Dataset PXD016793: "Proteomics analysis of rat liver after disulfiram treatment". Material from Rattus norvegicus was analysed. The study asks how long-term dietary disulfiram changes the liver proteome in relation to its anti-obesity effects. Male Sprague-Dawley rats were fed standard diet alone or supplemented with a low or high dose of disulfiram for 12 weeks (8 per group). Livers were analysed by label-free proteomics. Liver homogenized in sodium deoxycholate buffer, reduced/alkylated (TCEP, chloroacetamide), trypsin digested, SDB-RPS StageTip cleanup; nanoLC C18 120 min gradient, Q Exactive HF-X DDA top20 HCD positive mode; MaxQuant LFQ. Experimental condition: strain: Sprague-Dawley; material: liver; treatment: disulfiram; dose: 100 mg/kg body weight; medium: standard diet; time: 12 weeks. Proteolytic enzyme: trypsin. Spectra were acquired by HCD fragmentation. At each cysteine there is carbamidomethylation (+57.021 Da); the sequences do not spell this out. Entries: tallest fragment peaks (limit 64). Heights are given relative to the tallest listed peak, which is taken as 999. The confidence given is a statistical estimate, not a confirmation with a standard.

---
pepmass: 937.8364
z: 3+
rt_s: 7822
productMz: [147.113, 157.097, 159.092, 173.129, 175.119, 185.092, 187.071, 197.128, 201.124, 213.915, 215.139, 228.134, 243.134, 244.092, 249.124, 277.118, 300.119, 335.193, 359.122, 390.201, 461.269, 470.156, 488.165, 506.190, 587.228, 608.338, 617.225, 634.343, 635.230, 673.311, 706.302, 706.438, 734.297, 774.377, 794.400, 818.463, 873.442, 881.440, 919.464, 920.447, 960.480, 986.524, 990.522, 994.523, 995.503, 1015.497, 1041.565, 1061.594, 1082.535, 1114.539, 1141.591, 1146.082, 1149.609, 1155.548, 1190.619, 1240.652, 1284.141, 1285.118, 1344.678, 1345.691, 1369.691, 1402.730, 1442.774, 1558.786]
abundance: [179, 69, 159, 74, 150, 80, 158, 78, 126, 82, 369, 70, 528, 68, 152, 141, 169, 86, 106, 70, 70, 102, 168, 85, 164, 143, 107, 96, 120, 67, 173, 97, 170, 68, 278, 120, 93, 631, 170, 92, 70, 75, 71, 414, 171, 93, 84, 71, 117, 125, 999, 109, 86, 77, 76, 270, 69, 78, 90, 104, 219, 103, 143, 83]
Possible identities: {"SKDDQVTVIGAGVTLHEALAAAEM[Oxidation]LKK": "low"}
Marked peaks: 147.113 -> y1, 673.311 -> b6, 774.377 -> b7, 873.442 -> b8, 986.524 -> b9, 994.523 -> b20-H2O^2+, 1061.594 -> y10